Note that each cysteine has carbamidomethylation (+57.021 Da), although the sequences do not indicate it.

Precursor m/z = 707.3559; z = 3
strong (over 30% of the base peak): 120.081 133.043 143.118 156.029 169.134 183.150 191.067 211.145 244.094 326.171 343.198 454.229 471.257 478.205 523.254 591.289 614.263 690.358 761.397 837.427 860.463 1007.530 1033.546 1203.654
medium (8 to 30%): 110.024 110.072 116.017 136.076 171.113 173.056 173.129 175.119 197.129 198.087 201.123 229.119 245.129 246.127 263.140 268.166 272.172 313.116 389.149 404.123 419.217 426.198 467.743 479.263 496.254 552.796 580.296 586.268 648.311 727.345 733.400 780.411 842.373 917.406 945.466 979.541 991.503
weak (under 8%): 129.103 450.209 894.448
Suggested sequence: GLPENHIVFPVPIDQCIDG
Reliability: 99%
Formula: C95H146N24O29S | Precursor error: +2.4 ppm | Matched intensity: 53% | Bonds covered: 9 of 18 | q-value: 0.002 | Neutral mass: 2119.046 Da | Specificity: one end was not made by the enzyme | Residues whose order the peaks leave open: G1-L2, E4-H6, P12-I17, D18-G19
Annotated peaks: 110.072 Imm-H | 120.081 Imm-F | 133.043 Imm-C(cam) | 143.118 a2 | 171.113 b2 | 173.056 y2-H2O | 191.067 y2 | 268.166 b3 | 326.171 int PID | 389.149 int CID | 404.123 int DQC | 454.229 int LPEN | 478.205 int PENH | 552.796 b10^2 | 591.289 int PENHI | 614.263 int PIDQC | 648.311 b6 | 690.358 int PENHIV | 727.345 int PIDQCI | 733.400 a7 | 761.397 b7 | 860.463 b8 | 917.406 y8 | 979.541 a9 | 1007.530 b9 | 1203.654 b11

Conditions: The sample under study is from Homo sapiens. Experimental condition: material: sputum. The proteins had been digested by trypsin. Instrument used: Q Exactive HF.